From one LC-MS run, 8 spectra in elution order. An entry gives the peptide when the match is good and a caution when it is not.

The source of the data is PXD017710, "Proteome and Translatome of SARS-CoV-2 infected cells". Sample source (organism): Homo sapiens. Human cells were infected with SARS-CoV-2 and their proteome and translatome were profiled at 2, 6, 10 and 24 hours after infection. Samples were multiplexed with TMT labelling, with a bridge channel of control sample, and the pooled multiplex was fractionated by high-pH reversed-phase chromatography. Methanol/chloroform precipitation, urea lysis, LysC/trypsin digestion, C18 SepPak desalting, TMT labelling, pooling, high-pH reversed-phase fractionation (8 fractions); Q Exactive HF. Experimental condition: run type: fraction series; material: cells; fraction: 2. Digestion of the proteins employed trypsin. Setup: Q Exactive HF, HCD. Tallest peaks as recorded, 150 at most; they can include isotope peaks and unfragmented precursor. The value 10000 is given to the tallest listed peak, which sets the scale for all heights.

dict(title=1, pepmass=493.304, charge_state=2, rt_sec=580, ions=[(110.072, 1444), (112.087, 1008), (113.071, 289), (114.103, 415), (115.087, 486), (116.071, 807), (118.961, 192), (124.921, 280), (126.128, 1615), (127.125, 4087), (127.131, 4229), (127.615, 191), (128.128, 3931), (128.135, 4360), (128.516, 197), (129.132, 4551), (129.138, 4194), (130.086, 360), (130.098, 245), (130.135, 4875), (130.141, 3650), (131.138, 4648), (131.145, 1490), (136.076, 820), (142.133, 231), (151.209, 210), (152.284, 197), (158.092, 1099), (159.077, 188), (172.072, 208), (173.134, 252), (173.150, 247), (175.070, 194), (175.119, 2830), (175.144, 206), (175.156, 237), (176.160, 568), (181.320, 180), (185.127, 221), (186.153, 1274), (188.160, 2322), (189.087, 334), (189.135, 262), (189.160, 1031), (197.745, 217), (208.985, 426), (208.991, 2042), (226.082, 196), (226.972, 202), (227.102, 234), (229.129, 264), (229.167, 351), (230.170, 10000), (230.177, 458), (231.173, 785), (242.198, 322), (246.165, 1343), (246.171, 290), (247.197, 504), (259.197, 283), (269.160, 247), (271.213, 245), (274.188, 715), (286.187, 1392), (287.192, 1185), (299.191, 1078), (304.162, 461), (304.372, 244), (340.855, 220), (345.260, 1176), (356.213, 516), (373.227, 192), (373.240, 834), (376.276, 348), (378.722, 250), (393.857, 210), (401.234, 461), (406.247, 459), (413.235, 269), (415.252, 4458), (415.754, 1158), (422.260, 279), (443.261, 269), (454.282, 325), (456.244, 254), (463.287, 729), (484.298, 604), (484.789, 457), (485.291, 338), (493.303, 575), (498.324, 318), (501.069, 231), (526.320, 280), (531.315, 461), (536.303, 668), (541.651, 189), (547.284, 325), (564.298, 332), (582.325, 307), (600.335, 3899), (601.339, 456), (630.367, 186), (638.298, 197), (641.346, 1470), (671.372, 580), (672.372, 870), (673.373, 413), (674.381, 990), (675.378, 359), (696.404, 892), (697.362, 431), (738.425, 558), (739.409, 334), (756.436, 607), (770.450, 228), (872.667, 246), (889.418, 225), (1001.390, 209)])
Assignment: not identified

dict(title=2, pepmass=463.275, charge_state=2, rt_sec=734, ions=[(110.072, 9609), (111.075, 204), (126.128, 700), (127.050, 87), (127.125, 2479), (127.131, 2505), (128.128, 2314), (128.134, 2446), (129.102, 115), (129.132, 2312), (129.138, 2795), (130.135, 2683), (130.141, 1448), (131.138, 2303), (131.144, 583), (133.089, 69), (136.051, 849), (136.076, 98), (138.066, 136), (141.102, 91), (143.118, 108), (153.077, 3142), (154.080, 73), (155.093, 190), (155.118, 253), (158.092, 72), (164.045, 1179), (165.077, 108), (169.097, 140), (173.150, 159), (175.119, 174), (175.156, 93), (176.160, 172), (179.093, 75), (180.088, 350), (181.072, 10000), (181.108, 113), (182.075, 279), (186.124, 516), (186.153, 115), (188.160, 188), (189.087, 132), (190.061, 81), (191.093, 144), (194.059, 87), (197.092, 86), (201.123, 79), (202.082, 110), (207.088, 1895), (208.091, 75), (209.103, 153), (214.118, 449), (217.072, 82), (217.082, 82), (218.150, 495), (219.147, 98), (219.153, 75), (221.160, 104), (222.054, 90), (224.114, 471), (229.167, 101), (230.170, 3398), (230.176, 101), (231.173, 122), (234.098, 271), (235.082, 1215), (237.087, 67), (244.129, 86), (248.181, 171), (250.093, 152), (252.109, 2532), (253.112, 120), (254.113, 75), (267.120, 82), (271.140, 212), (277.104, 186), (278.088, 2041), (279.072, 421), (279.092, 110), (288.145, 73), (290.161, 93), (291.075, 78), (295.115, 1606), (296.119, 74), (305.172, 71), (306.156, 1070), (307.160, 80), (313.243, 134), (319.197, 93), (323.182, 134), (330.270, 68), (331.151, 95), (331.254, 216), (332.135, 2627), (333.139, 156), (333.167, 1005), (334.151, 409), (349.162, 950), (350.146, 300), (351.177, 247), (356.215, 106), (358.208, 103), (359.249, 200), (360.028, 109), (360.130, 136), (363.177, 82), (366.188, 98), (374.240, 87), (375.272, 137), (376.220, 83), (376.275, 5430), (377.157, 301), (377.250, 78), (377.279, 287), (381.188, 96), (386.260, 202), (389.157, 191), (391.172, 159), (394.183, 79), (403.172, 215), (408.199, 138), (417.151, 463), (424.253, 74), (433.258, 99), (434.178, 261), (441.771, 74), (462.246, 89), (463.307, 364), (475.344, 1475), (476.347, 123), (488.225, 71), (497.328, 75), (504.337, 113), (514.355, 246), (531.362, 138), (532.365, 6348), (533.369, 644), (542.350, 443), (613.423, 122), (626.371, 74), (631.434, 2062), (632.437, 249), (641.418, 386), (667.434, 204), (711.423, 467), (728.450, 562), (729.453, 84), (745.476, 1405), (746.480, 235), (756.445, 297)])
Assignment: no confident match

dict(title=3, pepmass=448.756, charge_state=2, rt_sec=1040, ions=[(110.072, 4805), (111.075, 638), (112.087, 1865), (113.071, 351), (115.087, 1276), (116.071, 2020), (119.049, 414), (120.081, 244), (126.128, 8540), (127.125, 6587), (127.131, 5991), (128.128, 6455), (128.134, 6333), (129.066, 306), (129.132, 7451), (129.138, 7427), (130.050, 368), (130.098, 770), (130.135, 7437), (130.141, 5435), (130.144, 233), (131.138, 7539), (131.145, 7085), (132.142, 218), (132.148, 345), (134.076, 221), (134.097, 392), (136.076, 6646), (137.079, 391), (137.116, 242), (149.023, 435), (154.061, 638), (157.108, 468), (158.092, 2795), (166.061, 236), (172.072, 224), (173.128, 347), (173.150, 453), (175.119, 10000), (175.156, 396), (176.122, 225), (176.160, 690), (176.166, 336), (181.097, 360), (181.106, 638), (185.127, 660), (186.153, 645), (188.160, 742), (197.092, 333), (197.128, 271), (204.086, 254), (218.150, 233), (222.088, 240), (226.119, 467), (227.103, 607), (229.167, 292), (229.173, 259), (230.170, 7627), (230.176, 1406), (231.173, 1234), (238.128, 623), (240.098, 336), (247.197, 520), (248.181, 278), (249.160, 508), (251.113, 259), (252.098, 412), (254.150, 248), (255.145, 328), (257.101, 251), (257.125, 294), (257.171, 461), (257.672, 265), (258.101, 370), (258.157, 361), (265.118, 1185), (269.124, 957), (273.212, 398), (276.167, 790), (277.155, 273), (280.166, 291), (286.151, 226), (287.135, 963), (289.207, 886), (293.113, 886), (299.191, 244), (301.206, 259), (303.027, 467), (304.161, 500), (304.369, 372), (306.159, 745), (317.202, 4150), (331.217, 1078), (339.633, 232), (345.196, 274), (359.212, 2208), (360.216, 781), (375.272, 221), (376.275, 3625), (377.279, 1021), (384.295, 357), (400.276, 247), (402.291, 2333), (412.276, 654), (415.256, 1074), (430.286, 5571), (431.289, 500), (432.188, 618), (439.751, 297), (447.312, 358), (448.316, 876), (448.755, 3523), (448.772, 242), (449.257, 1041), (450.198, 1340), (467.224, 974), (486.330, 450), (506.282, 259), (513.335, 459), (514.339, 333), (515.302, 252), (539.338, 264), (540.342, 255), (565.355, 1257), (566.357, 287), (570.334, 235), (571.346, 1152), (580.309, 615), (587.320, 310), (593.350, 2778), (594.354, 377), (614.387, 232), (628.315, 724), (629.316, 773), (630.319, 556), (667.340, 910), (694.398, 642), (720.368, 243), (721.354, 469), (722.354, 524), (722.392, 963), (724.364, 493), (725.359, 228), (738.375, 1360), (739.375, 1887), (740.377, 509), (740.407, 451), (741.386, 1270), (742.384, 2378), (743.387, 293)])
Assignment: unknown

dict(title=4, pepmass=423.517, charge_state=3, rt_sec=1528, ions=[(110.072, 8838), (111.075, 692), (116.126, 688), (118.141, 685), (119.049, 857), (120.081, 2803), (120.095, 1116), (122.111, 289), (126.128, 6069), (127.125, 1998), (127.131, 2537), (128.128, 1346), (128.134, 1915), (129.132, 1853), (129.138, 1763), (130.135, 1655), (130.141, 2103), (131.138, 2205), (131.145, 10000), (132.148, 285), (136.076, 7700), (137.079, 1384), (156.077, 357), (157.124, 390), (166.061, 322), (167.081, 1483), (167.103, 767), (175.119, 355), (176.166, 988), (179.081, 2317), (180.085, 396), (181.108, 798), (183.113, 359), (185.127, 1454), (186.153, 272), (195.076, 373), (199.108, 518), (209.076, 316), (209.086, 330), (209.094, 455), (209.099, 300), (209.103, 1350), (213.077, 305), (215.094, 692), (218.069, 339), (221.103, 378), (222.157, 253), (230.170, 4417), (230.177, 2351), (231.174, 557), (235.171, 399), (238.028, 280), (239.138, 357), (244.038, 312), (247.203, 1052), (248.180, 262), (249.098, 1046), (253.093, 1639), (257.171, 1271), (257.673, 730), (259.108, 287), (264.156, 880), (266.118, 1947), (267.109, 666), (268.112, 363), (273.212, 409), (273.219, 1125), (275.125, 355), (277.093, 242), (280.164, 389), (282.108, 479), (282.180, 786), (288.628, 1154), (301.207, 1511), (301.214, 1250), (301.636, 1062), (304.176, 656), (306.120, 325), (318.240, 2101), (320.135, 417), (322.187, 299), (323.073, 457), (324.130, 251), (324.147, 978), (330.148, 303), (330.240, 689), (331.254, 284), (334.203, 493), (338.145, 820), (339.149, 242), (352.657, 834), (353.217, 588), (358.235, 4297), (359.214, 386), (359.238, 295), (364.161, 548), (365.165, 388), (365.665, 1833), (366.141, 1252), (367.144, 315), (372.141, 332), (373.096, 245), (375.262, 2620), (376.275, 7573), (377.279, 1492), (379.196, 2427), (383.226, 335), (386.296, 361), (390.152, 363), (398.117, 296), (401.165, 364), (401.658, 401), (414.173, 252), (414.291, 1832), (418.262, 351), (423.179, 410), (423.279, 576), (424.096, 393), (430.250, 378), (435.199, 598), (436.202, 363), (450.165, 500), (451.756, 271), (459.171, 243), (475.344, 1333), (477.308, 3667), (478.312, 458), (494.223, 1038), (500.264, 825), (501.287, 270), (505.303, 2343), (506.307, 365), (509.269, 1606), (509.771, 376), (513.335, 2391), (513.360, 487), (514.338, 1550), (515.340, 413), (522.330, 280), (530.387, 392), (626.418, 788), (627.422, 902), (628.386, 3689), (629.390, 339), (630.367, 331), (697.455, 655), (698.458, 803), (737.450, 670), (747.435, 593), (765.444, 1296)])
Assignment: no confident match

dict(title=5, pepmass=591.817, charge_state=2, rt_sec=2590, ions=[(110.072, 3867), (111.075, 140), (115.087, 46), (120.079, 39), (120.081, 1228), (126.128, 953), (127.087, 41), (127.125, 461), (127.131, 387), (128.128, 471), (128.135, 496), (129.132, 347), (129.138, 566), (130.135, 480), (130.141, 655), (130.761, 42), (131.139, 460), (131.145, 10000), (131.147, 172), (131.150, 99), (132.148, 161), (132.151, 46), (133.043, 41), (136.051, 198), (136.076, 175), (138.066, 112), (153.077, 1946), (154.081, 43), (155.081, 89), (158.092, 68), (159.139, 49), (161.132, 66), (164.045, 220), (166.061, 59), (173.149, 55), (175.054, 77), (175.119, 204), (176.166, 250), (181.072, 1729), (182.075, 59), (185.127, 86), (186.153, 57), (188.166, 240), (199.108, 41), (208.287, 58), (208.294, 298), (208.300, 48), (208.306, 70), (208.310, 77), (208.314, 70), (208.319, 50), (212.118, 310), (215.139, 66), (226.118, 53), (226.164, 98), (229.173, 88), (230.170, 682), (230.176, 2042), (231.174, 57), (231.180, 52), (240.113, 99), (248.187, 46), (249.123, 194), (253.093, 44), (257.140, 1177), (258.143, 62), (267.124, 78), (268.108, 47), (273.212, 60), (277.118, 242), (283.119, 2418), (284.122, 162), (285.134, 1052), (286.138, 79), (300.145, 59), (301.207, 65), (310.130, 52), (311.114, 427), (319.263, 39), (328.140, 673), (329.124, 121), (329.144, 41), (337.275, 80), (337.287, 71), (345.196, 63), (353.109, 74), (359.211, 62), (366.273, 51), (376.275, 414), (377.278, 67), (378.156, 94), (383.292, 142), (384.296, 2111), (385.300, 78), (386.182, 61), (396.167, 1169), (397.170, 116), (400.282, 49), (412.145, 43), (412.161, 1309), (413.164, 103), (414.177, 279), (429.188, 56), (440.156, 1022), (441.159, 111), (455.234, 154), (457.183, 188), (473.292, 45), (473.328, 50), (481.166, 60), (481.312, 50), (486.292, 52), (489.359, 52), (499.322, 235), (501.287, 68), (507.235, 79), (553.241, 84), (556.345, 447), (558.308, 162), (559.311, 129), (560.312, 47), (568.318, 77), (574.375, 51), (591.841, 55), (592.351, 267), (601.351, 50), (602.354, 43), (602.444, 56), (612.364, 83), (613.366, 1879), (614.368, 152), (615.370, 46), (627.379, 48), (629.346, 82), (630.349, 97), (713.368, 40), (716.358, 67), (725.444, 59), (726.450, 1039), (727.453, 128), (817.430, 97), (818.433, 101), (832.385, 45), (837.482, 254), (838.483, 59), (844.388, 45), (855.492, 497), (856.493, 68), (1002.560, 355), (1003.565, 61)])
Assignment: no confident match

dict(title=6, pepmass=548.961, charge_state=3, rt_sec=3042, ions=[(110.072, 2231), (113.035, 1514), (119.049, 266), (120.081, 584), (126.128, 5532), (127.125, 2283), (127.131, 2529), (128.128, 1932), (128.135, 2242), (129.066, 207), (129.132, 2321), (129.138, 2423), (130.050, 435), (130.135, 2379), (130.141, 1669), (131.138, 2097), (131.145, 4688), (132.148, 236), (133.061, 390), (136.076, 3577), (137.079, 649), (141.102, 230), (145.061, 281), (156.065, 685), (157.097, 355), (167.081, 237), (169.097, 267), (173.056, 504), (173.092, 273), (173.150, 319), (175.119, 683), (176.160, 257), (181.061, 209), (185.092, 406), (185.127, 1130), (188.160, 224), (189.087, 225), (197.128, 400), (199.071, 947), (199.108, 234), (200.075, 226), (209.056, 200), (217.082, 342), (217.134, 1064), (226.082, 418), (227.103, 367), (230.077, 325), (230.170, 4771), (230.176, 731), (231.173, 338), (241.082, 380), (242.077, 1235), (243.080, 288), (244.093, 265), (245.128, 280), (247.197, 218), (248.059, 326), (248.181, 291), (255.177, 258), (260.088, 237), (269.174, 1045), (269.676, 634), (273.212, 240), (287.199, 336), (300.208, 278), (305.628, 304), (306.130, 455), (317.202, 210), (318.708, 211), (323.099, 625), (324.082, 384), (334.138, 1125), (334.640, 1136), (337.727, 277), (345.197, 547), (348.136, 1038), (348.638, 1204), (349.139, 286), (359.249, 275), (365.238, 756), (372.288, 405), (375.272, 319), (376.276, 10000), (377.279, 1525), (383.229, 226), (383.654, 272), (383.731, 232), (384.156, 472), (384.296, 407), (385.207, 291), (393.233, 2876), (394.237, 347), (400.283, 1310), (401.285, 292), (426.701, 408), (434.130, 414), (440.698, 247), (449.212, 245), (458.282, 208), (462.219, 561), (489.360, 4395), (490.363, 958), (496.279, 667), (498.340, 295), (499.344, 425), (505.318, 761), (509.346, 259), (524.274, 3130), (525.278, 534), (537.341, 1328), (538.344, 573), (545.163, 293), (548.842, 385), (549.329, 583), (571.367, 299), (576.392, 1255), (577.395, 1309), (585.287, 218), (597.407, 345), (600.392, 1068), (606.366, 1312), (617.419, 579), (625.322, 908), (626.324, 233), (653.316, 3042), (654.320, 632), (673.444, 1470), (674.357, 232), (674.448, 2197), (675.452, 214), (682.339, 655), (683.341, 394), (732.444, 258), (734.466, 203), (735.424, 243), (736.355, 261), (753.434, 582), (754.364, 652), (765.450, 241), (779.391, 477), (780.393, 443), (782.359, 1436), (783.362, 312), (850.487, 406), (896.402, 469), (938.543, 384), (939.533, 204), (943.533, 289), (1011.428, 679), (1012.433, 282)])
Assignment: none found

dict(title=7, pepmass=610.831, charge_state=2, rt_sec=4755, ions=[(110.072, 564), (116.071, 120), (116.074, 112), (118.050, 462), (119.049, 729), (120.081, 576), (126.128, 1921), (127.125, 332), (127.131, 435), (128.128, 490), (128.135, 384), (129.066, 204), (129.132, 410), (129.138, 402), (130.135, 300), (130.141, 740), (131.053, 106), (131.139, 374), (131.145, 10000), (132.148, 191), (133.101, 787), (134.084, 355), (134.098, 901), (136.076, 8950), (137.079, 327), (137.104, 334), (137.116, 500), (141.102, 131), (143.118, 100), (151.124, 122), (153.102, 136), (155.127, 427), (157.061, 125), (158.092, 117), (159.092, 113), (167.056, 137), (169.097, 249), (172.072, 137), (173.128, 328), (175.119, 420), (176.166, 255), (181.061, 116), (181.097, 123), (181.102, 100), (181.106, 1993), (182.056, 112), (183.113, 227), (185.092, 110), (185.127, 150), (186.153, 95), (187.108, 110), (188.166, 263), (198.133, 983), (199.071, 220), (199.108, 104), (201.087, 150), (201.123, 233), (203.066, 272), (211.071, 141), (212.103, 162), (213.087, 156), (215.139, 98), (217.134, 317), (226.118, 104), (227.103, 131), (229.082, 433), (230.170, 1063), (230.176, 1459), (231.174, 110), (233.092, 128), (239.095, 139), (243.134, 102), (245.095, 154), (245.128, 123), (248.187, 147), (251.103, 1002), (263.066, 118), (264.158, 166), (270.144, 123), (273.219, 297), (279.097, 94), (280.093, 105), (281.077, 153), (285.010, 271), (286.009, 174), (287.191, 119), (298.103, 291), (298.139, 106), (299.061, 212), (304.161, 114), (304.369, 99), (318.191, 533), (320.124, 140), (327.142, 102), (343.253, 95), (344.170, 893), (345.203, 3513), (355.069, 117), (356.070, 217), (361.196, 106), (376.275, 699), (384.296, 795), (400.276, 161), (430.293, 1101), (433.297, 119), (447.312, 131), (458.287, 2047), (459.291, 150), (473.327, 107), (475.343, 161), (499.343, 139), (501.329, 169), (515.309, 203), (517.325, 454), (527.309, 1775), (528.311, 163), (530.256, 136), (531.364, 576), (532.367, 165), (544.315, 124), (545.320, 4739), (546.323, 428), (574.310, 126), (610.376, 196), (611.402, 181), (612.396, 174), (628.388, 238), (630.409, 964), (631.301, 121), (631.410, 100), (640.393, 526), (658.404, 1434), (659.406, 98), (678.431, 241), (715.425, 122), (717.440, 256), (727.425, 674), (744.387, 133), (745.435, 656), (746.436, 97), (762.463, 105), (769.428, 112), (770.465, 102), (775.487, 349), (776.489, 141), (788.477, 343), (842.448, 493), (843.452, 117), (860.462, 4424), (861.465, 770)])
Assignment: no peptide assigned

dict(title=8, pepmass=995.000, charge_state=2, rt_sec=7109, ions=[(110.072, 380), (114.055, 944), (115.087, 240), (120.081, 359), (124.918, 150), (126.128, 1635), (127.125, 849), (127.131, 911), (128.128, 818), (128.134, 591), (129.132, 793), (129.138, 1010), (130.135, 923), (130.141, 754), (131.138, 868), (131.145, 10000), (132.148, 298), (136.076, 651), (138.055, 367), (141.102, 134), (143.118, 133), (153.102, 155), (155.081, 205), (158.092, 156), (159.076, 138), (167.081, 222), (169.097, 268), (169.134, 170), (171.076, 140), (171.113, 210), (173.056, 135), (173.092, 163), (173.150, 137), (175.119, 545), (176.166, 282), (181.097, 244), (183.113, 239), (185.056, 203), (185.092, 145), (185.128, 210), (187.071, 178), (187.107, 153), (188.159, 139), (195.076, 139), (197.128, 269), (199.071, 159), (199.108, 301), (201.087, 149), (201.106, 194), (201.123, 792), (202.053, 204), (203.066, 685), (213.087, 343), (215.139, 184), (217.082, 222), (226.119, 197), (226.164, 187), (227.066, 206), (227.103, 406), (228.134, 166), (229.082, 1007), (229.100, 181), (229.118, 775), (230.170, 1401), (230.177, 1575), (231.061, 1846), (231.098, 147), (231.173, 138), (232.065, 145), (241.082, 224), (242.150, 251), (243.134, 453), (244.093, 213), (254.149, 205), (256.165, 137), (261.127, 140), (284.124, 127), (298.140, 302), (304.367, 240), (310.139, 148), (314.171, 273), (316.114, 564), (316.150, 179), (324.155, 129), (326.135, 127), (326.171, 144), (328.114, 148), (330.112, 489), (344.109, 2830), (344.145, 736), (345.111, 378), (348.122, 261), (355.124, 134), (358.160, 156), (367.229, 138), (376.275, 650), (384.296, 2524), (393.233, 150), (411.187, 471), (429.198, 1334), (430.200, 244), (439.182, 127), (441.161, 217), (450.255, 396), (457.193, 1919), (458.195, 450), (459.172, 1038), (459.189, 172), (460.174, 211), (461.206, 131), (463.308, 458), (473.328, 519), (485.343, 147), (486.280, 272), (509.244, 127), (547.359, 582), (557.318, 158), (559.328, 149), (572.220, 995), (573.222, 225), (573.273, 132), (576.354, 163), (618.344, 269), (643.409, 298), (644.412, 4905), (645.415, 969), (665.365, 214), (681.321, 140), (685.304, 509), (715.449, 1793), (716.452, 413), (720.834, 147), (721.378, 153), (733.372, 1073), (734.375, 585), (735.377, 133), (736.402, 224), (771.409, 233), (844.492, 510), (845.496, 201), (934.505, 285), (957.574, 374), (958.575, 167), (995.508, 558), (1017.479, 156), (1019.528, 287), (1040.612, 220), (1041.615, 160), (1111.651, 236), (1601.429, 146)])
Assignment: unassigned